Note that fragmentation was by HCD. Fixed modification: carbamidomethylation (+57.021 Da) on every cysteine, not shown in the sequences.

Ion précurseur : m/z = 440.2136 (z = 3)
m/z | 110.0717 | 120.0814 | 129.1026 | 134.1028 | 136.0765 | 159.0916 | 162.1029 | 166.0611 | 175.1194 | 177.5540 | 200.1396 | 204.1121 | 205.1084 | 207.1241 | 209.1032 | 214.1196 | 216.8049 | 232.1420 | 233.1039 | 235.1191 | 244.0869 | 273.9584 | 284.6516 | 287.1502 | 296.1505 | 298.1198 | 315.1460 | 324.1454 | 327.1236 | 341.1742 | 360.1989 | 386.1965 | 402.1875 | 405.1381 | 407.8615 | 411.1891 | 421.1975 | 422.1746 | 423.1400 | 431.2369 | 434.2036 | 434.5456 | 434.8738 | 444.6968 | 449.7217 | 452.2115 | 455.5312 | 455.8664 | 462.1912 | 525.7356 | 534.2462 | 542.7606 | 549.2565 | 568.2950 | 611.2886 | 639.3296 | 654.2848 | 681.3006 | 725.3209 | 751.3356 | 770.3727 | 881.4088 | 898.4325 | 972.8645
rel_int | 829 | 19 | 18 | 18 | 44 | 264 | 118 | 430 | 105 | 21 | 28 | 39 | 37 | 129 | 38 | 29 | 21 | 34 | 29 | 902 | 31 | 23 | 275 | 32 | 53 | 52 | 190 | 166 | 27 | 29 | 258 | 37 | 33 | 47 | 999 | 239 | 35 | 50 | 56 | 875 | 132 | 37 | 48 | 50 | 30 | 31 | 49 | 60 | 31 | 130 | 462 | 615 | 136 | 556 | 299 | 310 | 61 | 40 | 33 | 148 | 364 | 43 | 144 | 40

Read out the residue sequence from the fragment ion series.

The precursor ion at m/z 440.2136 carries charge 3+, so its neutral mass is 1317.619 Da.

Stepping through the y ions from the C-terminus, beginning from water plus a proton (19.018):
y1 175.1194: +156.1016 = R
y2 232.1420: +57.0226 = G
y3 360.1989: +128.0569 = Q
y4 431.2369: +71.0380 = A
y5 568.2950: +137.0581 = H
y6 639.3296: +71.0346 = A
y7 770.3727: +131.0431 = M
y8 898.4325: +128.0598 = Q
The whole peptide (MH+) lies 420.19 above the last y ion, matching an unassigned stretch

b series, read from the N-terminus, beginning at a proton (1.007):
b2 235.1191: +234.1118 = a gap (could be A + Y, or F + S, or H + P, in either order)
b3 421.1975: +186.0784 = W
b4 549.2565: +128.0590 = Q
b6 751.3356: +202.0791 = a gap (could be A + M, or T + T, in either order)

Together the steps give <gap 234.1118>WQMAHAQGR, with each open stretch written as its mass.

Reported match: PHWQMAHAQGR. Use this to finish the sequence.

The gap of 234.1118 is PH, calculated 234.112.
The whole peptide comes to 1317.615 Da, against 1317.619 measured.

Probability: 0.99
Peaks accounted for:
110.07  imm(H)
159.09  imm(W)
175.12  y1
207.12  a2
209.10  int. AH
232.14  y2
235.12  b2
284.65  y5^2
287.15  int. WQ-CO
296.15  int. HW-CO
315.15  int. WQ
324.15  int. HW
360.20  y3
407.86  y10^3
421.20  b3
431.24  y4
444.70  b7^2
449.72  y8^2
534.25  y9-NH3^2
542.76  y9^2
549.26  b4
568.30  y5
611.29  y10^2
639.33  y6
751.34  b6
770.37  y7
881.41  y8-NH3
898.43  y8